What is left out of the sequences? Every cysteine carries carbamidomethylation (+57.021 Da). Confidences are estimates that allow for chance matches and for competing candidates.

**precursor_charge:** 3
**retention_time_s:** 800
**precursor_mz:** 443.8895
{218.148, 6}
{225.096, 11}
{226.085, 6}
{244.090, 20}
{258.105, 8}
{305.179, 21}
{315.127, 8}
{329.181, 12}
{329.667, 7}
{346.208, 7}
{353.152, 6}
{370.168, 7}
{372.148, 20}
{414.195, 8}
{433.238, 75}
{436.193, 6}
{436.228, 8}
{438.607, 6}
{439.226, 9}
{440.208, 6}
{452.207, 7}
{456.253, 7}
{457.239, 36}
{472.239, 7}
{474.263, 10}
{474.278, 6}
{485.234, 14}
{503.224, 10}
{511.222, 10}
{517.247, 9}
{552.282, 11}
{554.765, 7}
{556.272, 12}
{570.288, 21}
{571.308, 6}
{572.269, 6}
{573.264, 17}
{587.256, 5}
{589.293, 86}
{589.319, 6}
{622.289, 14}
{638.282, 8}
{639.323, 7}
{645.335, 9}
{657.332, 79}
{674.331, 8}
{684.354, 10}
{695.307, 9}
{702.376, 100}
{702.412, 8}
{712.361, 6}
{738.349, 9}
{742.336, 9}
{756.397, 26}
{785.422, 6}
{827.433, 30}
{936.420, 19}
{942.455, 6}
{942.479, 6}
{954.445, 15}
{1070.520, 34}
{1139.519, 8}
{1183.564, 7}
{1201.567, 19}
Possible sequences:
#1 KMGADAVSHGATGK (near certain)
Chemical formula: C54H92N18O19S | Calculated monoisotopic mass: 1328.6507 Da | Share of listed intensity explained: 40% | Bonds covered: 10 of 13 | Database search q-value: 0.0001 | Protein: Argininosuccinate synthase (argG, B8GXL9) | Location: 113-126 | Species: Caulobacter vibrioides
Interpreted peaks: 657.332 y7, 433.238 y5, 1070.520 y12, 827.433 y9, 756.397 y8, 305.179 y3, 244.090 GAD internal, 936.420 b10-18, 1201.567 y13, 954.445 b10, 552.282 y6-18, 503.224 b5, 315.127 GADA internal, 1183.564 b13, 554.765 b12-18^2, 639.323 y7-18, 440.208 b9-18^2, 942.455 y10

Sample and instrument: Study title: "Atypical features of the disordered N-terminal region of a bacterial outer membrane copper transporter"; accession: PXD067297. Species sampled: Caulobacter vibrioides NA1000. The sample: strain: NA1000; medium: PYE. The digest was prepared with trypsin. Data acquired on timsTOF Pro.